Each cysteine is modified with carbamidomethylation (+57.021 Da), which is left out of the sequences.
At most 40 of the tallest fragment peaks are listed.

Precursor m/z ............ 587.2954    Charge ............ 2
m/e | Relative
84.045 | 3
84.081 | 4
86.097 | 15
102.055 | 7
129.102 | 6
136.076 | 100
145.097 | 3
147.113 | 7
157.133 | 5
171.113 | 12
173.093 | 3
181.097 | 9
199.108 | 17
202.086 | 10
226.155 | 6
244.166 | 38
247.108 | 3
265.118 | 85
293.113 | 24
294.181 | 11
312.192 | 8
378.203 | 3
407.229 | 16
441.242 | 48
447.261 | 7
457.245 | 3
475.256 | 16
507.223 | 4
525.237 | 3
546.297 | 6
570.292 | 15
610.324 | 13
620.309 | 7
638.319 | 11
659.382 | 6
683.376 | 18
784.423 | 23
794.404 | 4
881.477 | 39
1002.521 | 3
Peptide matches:
- YEPTIYYPK: 0.99
Modified residues: none | Precursor error: +0.7 ppm | Matched intensity: 87% | From protein: NAD(P)H-hydrate epimerase (NAXE, Q8NCW5) | Organism: Homo sapiens | Neutral mass: 1172.576 Da | Stretches of unproven order: Y1-E2
Peaks accounted for: immonium Y 136.076, a_2 265.118, y_7^2+ 441.242, y_7 881.477, y_2 244.166, b_2 293.113, y_6 784.423, y_5 683.376, internal PT 199.108, y_3 407.229, internal PTIY 475.256, y_4 570.292, immonium L/I 86.097, internal PT-CO 171.113, internal PTIYY 638.319, internal PTI-H2O 294.181, internal PT-H2O 181.097, internal PTI 312.192, y_1 147.113, immonium E 102.055, y_1-H2O 129.102, y_2-H2O 226.155, immonium K-NH3 84.081, internal TIY 378.203, immonium E-H2O 84.045

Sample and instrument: The sample analysed here came from Homo sapiens. Sample details: run type: fraction series; strain: Hep3B; material: cells; health: hepatocellular carcinoma; method: Q Exactive, data-dependent LC-MS/MS; fraction: fraction 24. Fragmentation was carried out by HCD.